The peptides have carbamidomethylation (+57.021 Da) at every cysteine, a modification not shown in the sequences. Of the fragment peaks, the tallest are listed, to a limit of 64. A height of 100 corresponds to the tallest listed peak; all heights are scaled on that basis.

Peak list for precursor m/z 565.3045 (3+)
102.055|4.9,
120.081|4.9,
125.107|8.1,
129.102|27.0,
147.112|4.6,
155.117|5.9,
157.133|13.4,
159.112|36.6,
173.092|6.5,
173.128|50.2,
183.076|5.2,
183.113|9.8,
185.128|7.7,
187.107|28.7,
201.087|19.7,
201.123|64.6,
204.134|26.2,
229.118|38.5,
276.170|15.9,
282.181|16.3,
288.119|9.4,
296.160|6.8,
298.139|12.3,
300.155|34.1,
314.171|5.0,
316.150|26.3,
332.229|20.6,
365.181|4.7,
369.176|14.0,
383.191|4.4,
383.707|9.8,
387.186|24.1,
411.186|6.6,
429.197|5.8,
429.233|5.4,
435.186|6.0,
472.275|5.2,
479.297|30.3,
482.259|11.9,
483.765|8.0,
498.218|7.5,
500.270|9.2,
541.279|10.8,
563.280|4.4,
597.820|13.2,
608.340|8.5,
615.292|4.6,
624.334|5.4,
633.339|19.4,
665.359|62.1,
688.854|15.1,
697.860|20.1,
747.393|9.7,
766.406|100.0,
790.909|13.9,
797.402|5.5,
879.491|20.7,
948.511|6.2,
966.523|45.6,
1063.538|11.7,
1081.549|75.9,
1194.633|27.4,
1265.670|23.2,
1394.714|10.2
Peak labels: y1 at 147.112, y2 at 204.134, y3 at 332.229, y4 at 479.297, y5 at 608.340, y6 at 665.359, y7 at 766.406, y7++ at 383.707, y8 at 879.491, y9 at 966.523, y9++ at 483.765, y10 at 1081.549, y10++ at 541.279, y11 at 1194.633, y11++ at 597.820, y12 at 1265.670, y12++ at 633.339, y13 at 1394.714, y13++ at 697.860, y14++ at 747.393, y15++ at 790.909, b2 at 201.123, b4 at 429.233, b5 at 500.270, y1-H2O at 129.102, y2-NH3 at 187.107, y5-NH3++ at 296.160, y9-H2O at 948.511, y10-H2O at 1063.538, y12-H2O++ at 624.334, y13-H2O++ at 688.854, b2-H2O at 183.113, b3-H2O at 282.181, b5-H2O at 482.259, b8-H2O at 797.402, a2 at 173.128, a5 at 472.275, int. AL-CO at 157.133, int. EA-CO at 173.092, int. EA-H2O at 183.076, int. AL at 185.128, int. EA at 201.087, int. VE at 229.118, int. FK at 276.170, int. TGE at 288.119, int. SVE-H2O at 298.139, int. VEA at 300.155, int. EAL at 314.171, int. SVE at 316.150, int. SVEA at 387.186, int. EALN[Deamidated] at 429.197, int. TGEF at 435.186, Imm-E at 102.055, Imm-F at 120.081
Plausible peptides:
1. LSVEALN[Deamidated]SLTGEFKGK (0.99)
Modified residues: deamidation on N7 | Formula: C75H124N18O26 | Error: -1.0 ppm | Matched intensity: 92% | Backbone bonds with an ion: 15 of 15 | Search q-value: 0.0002 | Species: Homo sapiens

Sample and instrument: Sample from Homo sapiens. The sample: material: right atrium biopsy; clinical group: mitral valve regurgitation; fraction: 3. Digestion enzyme: trypsin. The instrument in this experiment was Q Exactive; ions were fragmented by HCD.